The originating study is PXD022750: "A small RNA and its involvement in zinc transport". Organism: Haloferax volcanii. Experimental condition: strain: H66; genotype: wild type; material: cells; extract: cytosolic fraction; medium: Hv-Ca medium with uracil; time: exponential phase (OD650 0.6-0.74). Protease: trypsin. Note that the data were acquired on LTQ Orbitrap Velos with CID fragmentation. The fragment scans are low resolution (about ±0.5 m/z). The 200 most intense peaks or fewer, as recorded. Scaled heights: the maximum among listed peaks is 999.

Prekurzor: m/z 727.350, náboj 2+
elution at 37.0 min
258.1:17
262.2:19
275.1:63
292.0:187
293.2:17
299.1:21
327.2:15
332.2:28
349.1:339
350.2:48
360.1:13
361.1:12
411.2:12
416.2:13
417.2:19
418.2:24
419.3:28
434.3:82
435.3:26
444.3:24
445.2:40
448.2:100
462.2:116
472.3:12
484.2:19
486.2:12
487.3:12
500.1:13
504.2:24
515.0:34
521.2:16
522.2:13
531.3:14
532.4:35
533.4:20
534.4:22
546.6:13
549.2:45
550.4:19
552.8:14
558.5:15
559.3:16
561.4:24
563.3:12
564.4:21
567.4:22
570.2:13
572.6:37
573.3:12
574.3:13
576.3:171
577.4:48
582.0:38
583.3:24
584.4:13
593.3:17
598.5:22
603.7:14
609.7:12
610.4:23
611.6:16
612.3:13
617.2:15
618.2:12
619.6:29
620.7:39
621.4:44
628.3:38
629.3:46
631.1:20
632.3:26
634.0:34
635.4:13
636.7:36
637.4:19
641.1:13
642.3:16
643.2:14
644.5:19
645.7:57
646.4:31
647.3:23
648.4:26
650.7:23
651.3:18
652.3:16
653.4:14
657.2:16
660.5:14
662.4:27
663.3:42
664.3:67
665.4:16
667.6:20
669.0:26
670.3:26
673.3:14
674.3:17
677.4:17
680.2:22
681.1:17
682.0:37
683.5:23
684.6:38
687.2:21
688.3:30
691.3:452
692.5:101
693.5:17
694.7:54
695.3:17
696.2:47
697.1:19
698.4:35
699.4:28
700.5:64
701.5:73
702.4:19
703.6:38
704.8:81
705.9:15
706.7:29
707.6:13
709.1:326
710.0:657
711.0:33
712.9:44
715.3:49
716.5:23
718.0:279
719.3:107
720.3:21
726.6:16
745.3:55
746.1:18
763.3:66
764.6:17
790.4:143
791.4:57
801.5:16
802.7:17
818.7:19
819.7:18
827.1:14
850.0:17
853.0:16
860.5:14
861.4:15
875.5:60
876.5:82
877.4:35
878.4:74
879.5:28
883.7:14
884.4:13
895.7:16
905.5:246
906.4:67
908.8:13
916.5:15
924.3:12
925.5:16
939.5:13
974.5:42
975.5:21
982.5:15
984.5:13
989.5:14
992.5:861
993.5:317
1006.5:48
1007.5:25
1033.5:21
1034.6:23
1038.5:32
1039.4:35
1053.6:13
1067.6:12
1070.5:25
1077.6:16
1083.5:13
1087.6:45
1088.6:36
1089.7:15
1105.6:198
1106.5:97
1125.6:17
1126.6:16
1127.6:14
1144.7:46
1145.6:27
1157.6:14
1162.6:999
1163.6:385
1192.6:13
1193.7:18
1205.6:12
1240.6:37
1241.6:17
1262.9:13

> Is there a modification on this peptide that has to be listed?
None.

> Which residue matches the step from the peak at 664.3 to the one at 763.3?
For a gap of 99.0, the match is valine (V), with residue mass 99.1.

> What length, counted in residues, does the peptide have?
The peptide is 13 residues long.

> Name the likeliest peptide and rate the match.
{"YQGLSDVDQVSSR": "99%"}

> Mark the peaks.
- b2-NH3, 275.1
- b2, 292.0
- y3 or b3, 349.1
- a4, 434.3
- b4-NH3, 445.2
- y4, 448.2
- b4, 462.2
- b5, 549.2
- y5, 576.3
- y5 13C, 577.4
- b6, 664.3
- b6 13C, 665.4
- y6, 691.3
- y6 13C, 692.5
- parent-H2O++, 718.0
- b7-H2O, 745.3
- b7-H2O 13C, 746.1
- b7, 763.3
- y7, 790.4
- y7 13C, 791.4
- b8, 878.4
- b8 13C, 879.5
- y8, 905.5
- y8 13C, 906.4
- y9-H2O, 974.5
- y9, 992.5
- y9 13C, 993.5
- b9, 1006.5
- b9 13C, 1007.5
- y10, 1105.6
- y10 13C, 1106.5
- y11, 1162.6
- y11 13C, 1163.6

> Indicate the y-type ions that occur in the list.
y4, y5, y6, y7, y8, y9, y10 and y11.